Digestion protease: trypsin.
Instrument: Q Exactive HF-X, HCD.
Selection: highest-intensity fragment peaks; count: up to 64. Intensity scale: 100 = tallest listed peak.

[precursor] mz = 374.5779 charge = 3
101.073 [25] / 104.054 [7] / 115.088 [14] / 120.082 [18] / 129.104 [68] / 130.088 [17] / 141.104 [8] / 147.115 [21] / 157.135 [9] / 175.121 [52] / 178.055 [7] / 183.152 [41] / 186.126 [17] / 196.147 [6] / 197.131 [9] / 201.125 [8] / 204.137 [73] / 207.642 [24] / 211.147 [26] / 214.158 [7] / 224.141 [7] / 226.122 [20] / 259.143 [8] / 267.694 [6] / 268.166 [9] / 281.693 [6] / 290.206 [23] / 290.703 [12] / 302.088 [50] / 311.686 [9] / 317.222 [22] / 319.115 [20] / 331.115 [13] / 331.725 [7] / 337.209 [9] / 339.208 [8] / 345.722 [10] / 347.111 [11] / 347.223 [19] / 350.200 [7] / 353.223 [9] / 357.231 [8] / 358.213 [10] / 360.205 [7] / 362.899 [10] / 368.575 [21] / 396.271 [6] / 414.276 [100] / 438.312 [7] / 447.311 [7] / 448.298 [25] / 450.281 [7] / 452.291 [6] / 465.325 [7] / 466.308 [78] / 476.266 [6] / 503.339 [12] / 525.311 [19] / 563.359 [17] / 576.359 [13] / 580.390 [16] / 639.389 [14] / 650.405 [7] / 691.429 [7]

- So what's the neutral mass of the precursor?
  1120.712 Da, which is the difference m/z − 1.00728 multiplied by 3.

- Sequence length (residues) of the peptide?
  Residues: 10.

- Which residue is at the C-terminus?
  Lysine [K].

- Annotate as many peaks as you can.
  147.115 (y_1), 204.137 (y_2), 317.222 (y_3), 414.276 (y_4), 207.642 (y_4^2), 639.389 (y_6), 580.390 (b_5), 129.104 (y_1-18), 130.088 (y_1-17), 186.126 (y_2-18), 525.311 (y_5-17), 311.686 (y_6-17^2), 224.141 (b_2-18), 353.223 (b_3-17), 465.325 (b_4-18), 466.308 (b_4-17), 563.359 (b_5-17), 281.693 (b_5-18^2), 691.429 (b_6-17), 345.722 (b_6-18^2), 101.073 (a_1), 214.158 (a_2), 368.575 (prec-18^3), 183.152 (internal LP-28), 211.147 (internal LP), 226.122 (internal PQ), 339.208 (internal LPQ)

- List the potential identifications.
  QLKLPQPIGK, high, 99%

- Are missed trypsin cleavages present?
  1 (after K3).